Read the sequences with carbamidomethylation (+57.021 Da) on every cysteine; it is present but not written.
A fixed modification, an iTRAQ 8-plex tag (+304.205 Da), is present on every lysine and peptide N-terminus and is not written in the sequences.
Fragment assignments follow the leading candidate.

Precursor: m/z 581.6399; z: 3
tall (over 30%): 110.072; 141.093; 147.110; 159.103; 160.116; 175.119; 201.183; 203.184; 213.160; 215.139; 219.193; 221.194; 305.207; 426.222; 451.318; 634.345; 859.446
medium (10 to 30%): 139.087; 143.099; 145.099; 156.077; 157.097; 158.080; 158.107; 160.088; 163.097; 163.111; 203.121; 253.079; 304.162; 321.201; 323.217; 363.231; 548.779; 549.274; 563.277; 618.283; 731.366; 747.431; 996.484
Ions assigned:
y1 +R 175.119
y2 +E 304.162
y5 +ANE 618.283
y6 +L 731.366
y8 +HQ 996.484
b3 +SNQ 634.345
b4 +I 747.431
imm H 110.072
Sequence: SNQIHQLANEER (confidence 0.99)
Modifications: only the fixed ones
Formula: C65[13C]7H119N24[15N]O25
Precursor mass error: -2.0 ppm
Bond coverage: 6 of 11
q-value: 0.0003
From protein: E3 ubiquitin protein ligase (C7M84_016540, A0A3R7Q0M0)
Residues: 748-759
Taxon: Penaeus vannamei

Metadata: The sample derives from Penaeus vannamei. Conditions of this sample: material: hepatopancreas; treatment: white spot syndrome virus infection; time: 12 h post infection. The proteins had been digested by trypsin. Source instrument: Q Exactive HF.